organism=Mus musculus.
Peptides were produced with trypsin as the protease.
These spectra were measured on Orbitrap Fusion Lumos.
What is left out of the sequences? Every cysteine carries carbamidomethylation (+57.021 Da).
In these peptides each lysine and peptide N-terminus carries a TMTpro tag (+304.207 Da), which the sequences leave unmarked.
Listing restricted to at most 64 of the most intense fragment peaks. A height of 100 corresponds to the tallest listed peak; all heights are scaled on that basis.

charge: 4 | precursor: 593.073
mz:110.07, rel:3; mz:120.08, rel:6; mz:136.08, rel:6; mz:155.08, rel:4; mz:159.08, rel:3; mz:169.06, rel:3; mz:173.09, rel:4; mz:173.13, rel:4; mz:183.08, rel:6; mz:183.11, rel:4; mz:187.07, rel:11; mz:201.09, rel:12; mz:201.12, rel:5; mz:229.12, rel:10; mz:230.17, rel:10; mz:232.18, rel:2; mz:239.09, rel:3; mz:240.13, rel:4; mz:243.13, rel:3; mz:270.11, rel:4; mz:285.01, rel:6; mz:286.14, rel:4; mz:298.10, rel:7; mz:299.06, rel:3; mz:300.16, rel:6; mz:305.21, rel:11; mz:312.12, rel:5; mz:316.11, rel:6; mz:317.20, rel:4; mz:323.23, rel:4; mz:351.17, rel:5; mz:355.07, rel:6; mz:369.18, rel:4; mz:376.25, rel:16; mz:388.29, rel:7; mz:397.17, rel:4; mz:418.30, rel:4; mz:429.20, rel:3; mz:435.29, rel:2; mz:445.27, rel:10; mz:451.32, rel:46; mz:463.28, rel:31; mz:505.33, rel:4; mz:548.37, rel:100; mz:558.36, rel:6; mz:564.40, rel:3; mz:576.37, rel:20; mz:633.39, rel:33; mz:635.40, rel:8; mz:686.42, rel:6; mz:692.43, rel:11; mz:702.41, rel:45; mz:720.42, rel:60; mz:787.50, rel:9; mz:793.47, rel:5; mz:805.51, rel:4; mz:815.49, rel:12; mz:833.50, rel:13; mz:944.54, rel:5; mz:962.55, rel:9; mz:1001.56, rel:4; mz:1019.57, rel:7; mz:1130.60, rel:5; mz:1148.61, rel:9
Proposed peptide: ASLGSLEGEVEAEASSPK - 99%
Molecular formula: C89[13C]14H171N21[15N]4O37
Share of listed intensity explained: 83%
Bonds covered: 13 of 17
Source protein: AHNAK nucleoprotein (Ahnak, E9Q616)
Protein positions: 5521-5538
Taxon: Mus musculus
Order taken from the database: V10-E13, A14-S15
Annotation:
mz:110.07, rel:3, ann:?; mz:120.08, rel:6, ann:?; mz:136.08, rel:6, ann:?; mz:155.08, rel:4, ann:?; mz:159.08, rel:3, ann:internal AS; mz:169.06, rel:3, ann:internal EG-H2O; mz:173.09, rel:4, ann:internal EA-CO; mz:173.13, rel:4, ann:internal SL-CO; mz:183.08, rel:6, ann:internal EA-H2O; mz:183.11, rel:4, ann:internal SL-H2O; mz:187.07, rel:11, ann:internal EG; mz:201.09, rel:12, ann:internal EA; mz:201.12, rel:5, ann:internal SL; mz:229.12, rel:10, ann:internal EV; mz:230.17, rel:10, ann:?; mz:232.18, rel:2, ann:?; mz:239.09, rel:3, ann:?; mz:240.13, rel:4, ann:?; mz:243.13, rel:3, ann:internal LE; mz:270.11, rel:4, ann:?; mz:285.01, rel:6, ann:?; mz:286.14, rel:4, ann:internal GEV; mz:298.10, rel:7, ann:internal EGE-H2O; mz:299.06, rel:3, ann:?; mz:300.16, rel:6, ann:internal LEG; mz:305.21, rel:11, ann:tag ion; mz:312.12, rel:5, ann:?; mz:316.11, rel:6, ann:internal EGE; mz:317.20, rel:4, ann:?; mz:323.23, rel:4, ann:?; mz:351.17, rel:5, ann:?; mz:355.07, rel:6, ann:?; mz:369.18, rel:4, ann:?; mz:376.25, rel:16, ann:b1+; mz:388.29, rel:7, ann:?; mz:397.17, rel:4, ann:?; mz:418.30, rel:4, ann:?; mz:429.20, rel:3, ann:internal LEGE; mz:435.29, rel:2, ann:a2+; mz:445.27, rel:10, ann:b2-H2O+; mz:451.32, rel:46, ann:y1+; mz:463.28, rel:31, ann:b2+; mz:505.33, rel:4, ann:?; mz:548.37, rel:100, ann:y2+; mz:558.36, rel:6, ann:b3-H2O+; mz:564.40, rel:3, ann:?; mz:576.37, rel:20, ann:b3+; mz:633.39, rel:33, ann:b4+; mz:635.40, rel:8, ann:y3+; mz:686.42, rel:6, ann:?; mz:692.43, rel:11, ann:a5+; mz:702.41, rel:45, ann:b5-H2O+; mz:720.42, rel:60, ann:b5+; mz:787.50, rel:9, ann:?; mz:793.47, rel:5, ann:y5+; mz:805.51, rel:4, ann:a6+; mz:815.49, rel:12, ann:b6-H2O+; mz:833.50, rel:13, ann:b6+; mz:944.54, rel:5, ann:b7-H2O+; mz:962.55, rel:9, ann:b7+; mz:1001.56, rel:4, ann:b8-H2O+; mz:1019.57, rel:7, ann:b8+; mz:1130.60, rel:5, ann:b9-H2O+; mz:1148.61, rel:9, ann:b9+